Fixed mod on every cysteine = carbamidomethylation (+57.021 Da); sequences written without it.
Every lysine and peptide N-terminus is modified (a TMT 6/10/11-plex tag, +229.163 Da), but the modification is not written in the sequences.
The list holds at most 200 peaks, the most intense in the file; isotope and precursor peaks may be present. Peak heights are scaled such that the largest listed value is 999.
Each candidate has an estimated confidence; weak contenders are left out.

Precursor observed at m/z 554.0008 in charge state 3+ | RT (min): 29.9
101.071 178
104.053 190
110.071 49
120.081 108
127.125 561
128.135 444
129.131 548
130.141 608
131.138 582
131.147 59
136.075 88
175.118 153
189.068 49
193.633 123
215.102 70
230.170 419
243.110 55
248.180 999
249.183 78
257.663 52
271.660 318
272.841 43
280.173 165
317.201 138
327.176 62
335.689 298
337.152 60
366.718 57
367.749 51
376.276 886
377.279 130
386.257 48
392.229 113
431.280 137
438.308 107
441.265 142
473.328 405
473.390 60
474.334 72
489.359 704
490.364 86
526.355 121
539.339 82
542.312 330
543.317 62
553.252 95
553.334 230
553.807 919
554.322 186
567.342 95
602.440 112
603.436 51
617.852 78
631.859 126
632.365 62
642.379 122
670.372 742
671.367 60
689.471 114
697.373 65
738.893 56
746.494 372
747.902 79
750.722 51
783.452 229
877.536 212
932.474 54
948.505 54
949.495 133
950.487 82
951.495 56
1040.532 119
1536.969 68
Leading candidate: SPQQIMGSLIK
Match probability: 99%
Next best: none
Modified residues: only the fixed ones | Chemical formula: C68[13C]8H132N16[15N]2O20S | Protein's organism: Gallus gallus | Neutral mass: 1658.981 Da
Matched peaks:
101.071	immonium Q
104.053	immonium M
127.125	reporter
128.135	reporter
129.131	reporter
130.141	reporter
131.138	reporter
131.147	reporter
189.068	internal MG
230.170	tag ion
317.201	b1+
376.276	y1+
377.279	y1+ isotope
386.257	a2+
489.359	y2+
490.364	y2+ isotope
542.312	b3+
543.317	b3+ isotope
602.440	y3+
642.379	a4+
670.372	b4+
689.471	y4+
746.494	y5+
783.452	b5+
877.536	y6+
1040.532	b8-H2O+

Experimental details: Species sampled: Gallus gallus. Sample details: strain: specific-pathogen-free chicken; material: bursa of Fabricius; fraction: 8. Digestion was done with trypsin. MS instrument: Q Exactive Plus | fragmentation: HCD.